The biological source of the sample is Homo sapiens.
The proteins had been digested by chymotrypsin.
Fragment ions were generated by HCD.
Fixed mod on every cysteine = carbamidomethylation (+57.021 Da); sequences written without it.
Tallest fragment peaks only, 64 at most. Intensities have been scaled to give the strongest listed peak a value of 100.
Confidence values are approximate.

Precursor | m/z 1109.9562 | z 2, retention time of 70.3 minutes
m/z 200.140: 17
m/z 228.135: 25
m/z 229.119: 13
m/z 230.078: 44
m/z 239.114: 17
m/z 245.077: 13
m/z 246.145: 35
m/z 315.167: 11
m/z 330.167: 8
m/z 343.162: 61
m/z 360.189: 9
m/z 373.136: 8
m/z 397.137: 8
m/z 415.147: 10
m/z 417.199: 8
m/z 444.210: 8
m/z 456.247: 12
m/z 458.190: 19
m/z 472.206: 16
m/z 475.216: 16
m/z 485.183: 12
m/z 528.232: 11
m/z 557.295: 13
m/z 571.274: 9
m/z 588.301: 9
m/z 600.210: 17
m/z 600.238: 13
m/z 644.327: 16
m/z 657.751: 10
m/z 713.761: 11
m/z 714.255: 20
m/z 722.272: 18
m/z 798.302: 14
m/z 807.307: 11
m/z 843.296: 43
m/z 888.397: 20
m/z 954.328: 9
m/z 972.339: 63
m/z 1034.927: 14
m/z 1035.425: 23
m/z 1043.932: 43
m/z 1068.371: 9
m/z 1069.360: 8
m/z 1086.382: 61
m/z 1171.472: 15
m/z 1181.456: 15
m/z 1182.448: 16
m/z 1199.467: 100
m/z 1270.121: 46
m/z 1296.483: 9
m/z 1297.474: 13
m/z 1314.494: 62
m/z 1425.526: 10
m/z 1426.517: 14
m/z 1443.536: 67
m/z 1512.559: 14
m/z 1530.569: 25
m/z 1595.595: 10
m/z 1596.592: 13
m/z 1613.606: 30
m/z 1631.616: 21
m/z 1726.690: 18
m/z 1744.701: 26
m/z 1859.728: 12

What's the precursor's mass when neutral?
Evaluating 2 × (m/z − 1.00728) gives 2217.898 Da.

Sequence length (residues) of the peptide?
Number of residues: 19.

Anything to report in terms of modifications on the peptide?
None.

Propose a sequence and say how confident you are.
  HTMDDNEENLDESTIDNLN | confident, 99%

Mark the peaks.
246.145 y_2 +LN | 360.189 y_3 +N | 475.216 y_4 +D | 588.301 y_5 +I | 239.114 b_2 +HT | 485.183 b_4 +MD | 600.210 b_5 +D | 714.255 b_6 +N | 843.296 b_7 +E | 972.339 b_8 +E | 1086.382 b_9 +N | 1199.467 b_10 +L | 600.238 b_10^2+ | 1314.494 b_11 +D | 657.751 b_11^2+ | 1443.536 b_12 +E | 722.272 b_12^2+ | 1530.569 b_13 +S | 1631.616 b_14 +T | 1744.701 b_15 +I | 1859.728 b_16 +D | 1043.932 b_18^2+ +NL | 228.135 y_2-H2O | 229.119 y_2-NH3 | 343.162 y_3-NH3 | 458.190 y_4-NH3 | 571.274 y_5-NH3 | 888.397 y_8-NH3 | 954.328 b_8-H2O | 1068.371 b_9-H2O | 1069.360 b_9-NH3 | 1181.456 b_10-H2O | 1182.448 b_10-NH3 | 1296.483 b_11-H2O | 1297.474 b_11-NH3 | 1425.526 b_12-H2O | 1426.517 b_12-NH3 | 713.761 b_12-NH3^2+ | 1512.559 b_13-H2O | 1613.606 b_14-H2O | 807.307 b_14-H2O^2+ | 1726.690 b_15-H2O | 1034.927 b_18-H2O^2+ | 1035.425 b_18-NH3^2+ | 1171.472 a_10 | 230.078 DN internal | 245.077 DE internal | 330.167 TID internal | 373.136 NEE internal | 417.199 STID internal | 444.210 TIDN internal | 456.247 IDNL internal | 472.206 ENLD internal

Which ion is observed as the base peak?
The annotation at m/z 1199.467 is b_10, which stands for the first 10 residues (HTMDDNEENL), charge 1+.

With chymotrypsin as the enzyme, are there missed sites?
2, after L10 and L18.

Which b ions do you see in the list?
b2, b4, b5, b6, b7, b8, b9, b10, b11, b12, b13, b14, b15, b16 and b18.